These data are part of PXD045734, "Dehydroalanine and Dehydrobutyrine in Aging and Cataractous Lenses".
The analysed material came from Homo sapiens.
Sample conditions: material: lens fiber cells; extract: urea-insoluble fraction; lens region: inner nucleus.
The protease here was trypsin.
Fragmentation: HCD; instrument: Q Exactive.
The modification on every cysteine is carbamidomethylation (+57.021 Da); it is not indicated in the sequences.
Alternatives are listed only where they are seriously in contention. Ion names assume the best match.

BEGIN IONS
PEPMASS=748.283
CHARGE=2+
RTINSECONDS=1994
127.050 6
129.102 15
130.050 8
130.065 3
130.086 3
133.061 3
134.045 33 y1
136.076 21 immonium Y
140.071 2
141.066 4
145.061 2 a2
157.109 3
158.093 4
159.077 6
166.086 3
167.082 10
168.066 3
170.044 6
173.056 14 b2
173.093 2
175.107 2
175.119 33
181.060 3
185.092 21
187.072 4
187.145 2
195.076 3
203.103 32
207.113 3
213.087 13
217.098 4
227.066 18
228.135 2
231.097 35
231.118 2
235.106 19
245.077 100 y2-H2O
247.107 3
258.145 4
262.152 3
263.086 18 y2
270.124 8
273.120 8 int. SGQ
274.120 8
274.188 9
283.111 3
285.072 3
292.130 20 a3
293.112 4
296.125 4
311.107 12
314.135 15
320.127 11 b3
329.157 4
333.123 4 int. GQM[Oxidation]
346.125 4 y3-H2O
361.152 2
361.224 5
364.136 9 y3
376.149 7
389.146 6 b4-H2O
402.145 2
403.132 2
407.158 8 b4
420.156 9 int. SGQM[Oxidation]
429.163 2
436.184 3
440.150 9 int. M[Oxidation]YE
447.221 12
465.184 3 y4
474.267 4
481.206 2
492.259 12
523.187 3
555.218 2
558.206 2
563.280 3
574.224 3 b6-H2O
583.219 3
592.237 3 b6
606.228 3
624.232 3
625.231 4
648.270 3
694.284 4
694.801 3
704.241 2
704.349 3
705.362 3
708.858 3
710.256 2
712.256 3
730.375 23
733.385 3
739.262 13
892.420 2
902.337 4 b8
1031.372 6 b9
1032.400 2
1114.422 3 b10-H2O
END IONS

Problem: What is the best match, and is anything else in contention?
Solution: GDFSGQM[Oxidation]YETTED
Match confidence: 99%
Also possible: -